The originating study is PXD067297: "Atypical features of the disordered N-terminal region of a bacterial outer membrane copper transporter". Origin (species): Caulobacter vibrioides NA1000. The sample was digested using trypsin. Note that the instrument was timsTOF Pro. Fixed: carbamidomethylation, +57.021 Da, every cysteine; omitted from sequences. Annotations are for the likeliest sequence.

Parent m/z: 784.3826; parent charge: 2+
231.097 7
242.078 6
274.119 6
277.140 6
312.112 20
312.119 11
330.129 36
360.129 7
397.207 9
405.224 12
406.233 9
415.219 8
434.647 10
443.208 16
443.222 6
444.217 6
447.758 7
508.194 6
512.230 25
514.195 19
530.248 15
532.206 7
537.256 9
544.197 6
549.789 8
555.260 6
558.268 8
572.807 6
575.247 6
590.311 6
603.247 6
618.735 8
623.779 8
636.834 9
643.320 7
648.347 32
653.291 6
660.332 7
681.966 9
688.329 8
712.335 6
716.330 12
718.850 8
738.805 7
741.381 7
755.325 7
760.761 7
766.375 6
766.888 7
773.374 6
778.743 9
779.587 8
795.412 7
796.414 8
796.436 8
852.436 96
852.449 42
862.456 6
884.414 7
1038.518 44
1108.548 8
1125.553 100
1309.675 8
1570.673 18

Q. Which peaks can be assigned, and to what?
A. 1125.55 = y10; 852.44 = y8; 1038.52 = y9; 330.13 = b3; 648.35 = y6; 512.23 = b5-18; 443.21 = b4; 530.25 = b5; 405.22 = y3; 716.33 = b6; 312.12 = b3-18; 688.33 = a6; 415.22 = a4; 1309.68 = y12; 231.10 = a2; 755.33 = b7-18; 795.41 = y7; 274.12 = int. SW

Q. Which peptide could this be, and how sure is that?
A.
#1 EEAISWGFSGVMVR, 99%

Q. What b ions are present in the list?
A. b3, b4, b5 and b6.